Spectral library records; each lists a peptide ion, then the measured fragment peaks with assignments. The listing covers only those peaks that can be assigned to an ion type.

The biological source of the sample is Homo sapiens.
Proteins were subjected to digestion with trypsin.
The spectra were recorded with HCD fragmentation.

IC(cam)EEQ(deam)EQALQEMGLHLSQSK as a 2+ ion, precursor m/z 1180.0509
234.14 [169] <y2>
241.08 [118] <internal-EE-H2O>
258.11 [146] <internal-EQ>
259.09 [87] <internal-EE>
449.24 [803] <y4>
548.17 [172] <internal-C(cam)EEQ(deam)>
562.32 [528] <y5>
661.25 [148] <b5>
699.38 [999] <y6>
790.29 [384] <b6>
869.48 [735] <y8>
905.94 [174] <y16-NH3++>
918.35 [396] <b7>
989.39 [612] <b8>
1000.53 [545] <y9>
1102.48 [212] <b9>
1129.56 [513] <y10>
1171.05 [375] <parent-H2O++>
1171.54 [552] <parent-NH3++>
1240.60 [345] <y11-NH3>
1257.64 [807] <y11>
1359.58 [136] <b11>
1370.72 [843] <y12>
1441.75 [810] <y13>
1552.77 [366] <y14-NH3>
1569.80 [201] <y14>
1698.87 [186] <y15>
1910.86 [167] <b16>
Match confidence: 0.99